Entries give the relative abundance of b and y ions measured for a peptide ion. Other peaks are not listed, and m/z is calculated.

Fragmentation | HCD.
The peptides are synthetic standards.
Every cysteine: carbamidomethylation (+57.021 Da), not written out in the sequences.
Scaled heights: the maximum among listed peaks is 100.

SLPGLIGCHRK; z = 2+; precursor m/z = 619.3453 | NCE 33
    147.1128 4 y1
    201.1234 4 b2
    303.2139 1 y2
    355.1976 1 b4
    385.7081 2 y6^2+
    440.2728 3 y3
    442.2502 4 y7^2+
    468.2816 1 b5
    470.7609 7 y8^2+
    519.2873 100 y9^2+
    575.8293 2 y10^2+
    600.3035 3 y4
    657.3250 23 y5
    770.4090 16 y6
    883.4930 3 y7
    940.5145 9 y8
    1037.5673 20 y9

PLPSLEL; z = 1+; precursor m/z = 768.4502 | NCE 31
    211.1441 18 b2
    261.1445 5 y2
    308.1969 3 b3
    374.2286 8 y3
    395.2289 9 b4
    461.2606 4 y4
    508.3130 7 b5
    558.3134 100 y5
    637.3555 12 b6
    671.3974 10 y6

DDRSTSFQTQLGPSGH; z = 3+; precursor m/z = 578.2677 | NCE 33
    156.0768 80 y1
    199.0951 5 y4^2+
    213.0982 25 y2
    227.6059 4 y5^2+
    231.0612 2 b2
    300.1302 12 y3
    387.1623 6 b3
    397.1830 42 y4
    398.7010 2 y8^2+
    405.1748 5 b7^2+
    454.2045 100 y5
    469.2041 6 b8^2+
    474.1943 2 b4
    519.7280 16 b9^2+
    567.2885 46 y6
    575.2420 12 b5
    640.2993 2 b11^2+
    662.2740 34 b6
    695.3471 4 y7
    796.3948 11 y8
    809.3424 29 b7
    937.4010 18 b8
    1038.4487 4 b9
    1166.5072 5 b10

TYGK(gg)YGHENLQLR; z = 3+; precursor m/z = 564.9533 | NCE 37
    175.1190 41 y1
    265.1183 18 b2
    288.2030 17 y2
    322.1397 4 b3
    416.2616 27 y3
    455.2487 49 y7^2+
    483.7594 30 y8^2+
    529.3456 24 y4
    564.2776 2 b4
    565.2911 59 y9^2+
    639.2991 3 b10^2+
    643.3886 77 y5
    686.3600 64 y10^2+
    714.8707 76 y11^2+
    772.4312 93 y6
    796.4024 12 y12^2+
    909.4901 43 y7
    966.5115 100 y8
    1129.5748 81 y9